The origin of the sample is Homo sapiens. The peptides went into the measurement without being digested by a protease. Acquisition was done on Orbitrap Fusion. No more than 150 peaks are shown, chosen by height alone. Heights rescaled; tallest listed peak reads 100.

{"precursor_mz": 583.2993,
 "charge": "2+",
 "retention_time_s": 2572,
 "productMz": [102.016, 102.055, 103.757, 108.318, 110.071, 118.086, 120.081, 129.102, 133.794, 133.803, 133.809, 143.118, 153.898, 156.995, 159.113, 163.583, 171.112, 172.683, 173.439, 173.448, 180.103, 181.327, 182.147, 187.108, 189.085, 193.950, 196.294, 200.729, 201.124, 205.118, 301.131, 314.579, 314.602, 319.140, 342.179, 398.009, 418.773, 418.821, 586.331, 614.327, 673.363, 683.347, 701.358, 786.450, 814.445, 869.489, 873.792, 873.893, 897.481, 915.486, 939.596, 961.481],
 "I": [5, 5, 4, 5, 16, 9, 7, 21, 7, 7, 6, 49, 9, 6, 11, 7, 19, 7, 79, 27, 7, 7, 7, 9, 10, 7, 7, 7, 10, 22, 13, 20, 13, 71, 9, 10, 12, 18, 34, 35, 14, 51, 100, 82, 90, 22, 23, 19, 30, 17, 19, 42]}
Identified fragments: 118.086 y1, 205.118 y2, 614.327 b5, 701.358 b6, 814.445 b7, 961.481 b8, 187.108 y2-H2O, 683.347 b6-H2O, 342.179 b6-H2O 2+, 897.481 b8-CH4SO, 586.331 a5, 673.363 a6, 786.450 a7, 102.055 imm E
Best hit: REQSISLM(+15.99)SV (0.99)
PTMs: oxidation on M8
Molecular formula: C47H84N14O18S
Theoretical neutral mass: 1164.5809 Da
Bonds covered: 5 of 9
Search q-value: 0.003
Taxon: Homo sapiens